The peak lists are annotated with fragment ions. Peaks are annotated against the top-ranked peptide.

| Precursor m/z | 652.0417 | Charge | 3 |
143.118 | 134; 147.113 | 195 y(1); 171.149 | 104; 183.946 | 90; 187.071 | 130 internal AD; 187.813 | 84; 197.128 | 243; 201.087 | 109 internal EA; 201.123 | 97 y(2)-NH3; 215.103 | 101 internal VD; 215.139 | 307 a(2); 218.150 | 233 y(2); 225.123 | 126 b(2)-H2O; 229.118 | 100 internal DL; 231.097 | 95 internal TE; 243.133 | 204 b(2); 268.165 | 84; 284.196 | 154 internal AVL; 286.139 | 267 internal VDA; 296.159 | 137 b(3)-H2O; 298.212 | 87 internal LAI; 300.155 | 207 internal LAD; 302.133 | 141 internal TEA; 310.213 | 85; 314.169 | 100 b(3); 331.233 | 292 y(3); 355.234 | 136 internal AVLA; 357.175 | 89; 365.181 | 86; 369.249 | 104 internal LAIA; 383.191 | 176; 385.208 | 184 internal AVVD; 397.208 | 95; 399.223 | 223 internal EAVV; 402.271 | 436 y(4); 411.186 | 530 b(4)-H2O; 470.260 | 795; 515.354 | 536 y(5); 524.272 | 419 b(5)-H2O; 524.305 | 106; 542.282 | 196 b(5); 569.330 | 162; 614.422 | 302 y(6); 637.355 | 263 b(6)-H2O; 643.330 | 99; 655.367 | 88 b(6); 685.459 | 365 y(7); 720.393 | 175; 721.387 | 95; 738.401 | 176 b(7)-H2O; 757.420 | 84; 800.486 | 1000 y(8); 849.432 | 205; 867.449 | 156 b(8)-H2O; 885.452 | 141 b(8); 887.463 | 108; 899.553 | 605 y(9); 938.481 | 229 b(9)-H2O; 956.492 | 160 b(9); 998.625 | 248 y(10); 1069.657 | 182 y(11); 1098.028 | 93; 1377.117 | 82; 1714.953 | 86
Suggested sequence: ELADLLTEAVVDAVLAIAK
Posterior probability: 99%
Mods: none; Precursor mass error: -0.1 ppm; Intensity explained: 74%; Protein's organism: Sparus aurata; Neutral mass: 1953.103 Da; Order not shown by the fragments: E1-L2, D4-L5, T7-E8

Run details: Sampled organism(s): Sparus aurata. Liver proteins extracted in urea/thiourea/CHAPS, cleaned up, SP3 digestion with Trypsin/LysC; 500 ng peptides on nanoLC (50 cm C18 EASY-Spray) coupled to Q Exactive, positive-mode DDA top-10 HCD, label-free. Conditions of this sample: material: liver; trial: overcrowding; time: 54 days. Peptides were generated by digestion with trypsin. Measurements were performed with Q Exactive as the instrument.